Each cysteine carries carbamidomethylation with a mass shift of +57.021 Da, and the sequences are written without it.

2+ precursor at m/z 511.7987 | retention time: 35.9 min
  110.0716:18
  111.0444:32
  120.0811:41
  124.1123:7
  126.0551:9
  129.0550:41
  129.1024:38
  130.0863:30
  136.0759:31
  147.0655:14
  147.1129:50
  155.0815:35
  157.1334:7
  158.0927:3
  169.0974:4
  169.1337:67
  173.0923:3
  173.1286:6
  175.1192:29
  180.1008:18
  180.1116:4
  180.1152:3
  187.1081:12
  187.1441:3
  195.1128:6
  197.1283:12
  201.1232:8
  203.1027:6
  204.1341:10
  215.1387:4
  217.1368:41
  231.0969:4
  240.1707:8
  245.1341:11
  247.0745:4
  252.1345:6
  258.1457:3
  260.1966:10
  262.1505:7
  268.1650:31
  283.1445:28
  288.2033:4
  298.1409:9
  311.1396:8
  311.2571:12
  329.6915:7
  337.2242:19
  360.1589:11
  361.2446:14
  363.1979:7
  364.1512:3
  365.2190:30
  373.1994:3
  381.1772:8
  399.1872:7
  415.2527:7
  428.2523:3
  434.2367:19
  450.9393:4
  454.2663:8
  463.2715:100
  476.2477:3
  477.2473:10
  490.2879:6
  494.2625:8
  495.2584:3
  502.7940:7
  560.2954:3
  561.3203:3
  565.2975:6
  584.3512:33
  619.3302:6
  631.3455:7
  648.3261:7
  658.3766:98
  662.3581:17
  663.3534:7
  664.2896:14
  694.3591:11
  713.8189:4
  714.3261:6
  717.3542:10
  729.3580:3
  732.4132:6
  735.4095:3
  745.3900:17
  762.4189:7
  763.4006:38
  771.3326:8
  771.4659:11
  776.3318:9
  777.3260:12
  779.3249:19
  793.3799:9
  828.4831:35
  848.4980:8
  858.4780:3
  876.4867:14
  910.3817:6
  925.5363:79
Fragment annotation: 147.11 -> y1 +K | 260.20 -> y2 +I | 361.24 -> y3 +T | 490.29 -> y4 +E | 561.32 -> y5 +A | 658.38 -> y6 +P | 329.69 -> y6 2+ | 771.47 -> y7 +L | 828.48 -> y8 +G | 925.54 -> y9 +P | 463.27 -> y9 2+ | 195.11 -> b2 +PP | 252.13 -> b3 +G | 365.22 -> b4 +L | 662.36 -> b7 +PAE | 763.40 -> b8 +T | 876.49 -> b9 +I | 129.10 -> y1-H2O | 130.09 -> y1-NH3 | 454.27 -> y9-H2O 2+ | 745.39 -> b8-H2O | 858.48 -> b9-H2O | 337.22 -> a4 | 735.41 -> a8 | 502.79 -> p-H2O 2+ | 268.17 -> PGL internal | 298.14 -> PAE internal | 399.19 -> PAET internal | 565.30 -> PGLPAE internal
Ranking:
1) PPGLPAETIK: near certain
Chemical formula: C47H79N11O14; Precursor error: +2.0 ppm; Matched intensity: 46%

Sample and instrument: The sample was prepared from Homo sapiens. Frag. method: HCD.